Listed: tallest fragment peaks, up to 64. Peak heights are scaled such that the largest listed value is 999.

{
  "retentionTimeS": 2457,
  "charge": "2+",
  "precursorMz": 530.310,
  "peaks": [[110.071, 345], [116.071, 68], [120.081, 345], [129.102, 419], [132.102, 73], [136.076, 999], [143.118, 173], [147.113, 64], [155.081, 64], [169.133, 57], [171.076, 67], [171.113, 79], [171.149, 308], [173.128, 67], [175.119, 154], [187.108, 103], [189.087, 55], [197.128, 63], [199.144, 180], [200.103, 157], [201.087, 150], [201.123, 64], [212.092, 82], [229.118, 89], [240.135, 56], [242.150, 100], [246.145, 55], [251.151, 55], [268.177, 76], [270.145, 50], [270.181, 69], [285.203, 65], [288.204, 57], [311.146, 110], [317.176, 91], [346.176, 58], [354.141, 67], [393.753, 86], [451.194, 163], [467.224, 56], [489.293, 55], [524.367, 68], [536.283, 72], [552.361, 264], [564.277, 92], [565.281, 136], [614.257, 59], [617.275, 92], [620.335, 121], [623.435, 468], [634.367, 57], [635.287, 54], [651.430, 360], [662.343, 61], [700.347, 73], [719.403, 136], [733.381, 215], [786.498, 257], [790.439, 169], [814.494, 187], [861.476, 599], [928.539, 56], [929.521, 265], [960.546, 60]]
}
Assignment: VVAAVMWRK (0.99)
Molecular formula: C49H82N14O10S; Calculated monoisotopic mass: 1058.6059 Da; Share of listed intensity explained: 24%; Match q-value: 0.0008; Measured neutral mass: 1058.605 Da
Peak annotations: 129.10 is y1-H2O | 147.11 is y1 | 171.15 is a2 | 199.14 is b2 | 270.18 is b3 | 285.20 is y2-H2O | 489.29 is y3 | 620.34 is y4 | 719.40 is y5 | 790.44 is y6 | 861.48 is y7 | 960.55 is y8

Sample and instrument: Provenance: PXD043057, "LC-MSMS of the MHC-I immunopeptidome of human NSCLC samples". The sample was obtained from Homo sapiens. Sample details: material: lung tumor tissue; clinical group: non-small cell lung carcinoma; extract: MHC class I immunoprecipitation (W6/32), eluted peptides. Take into account that no protease digestion was applied to these peptides. Spectra were acquired on orbitrap.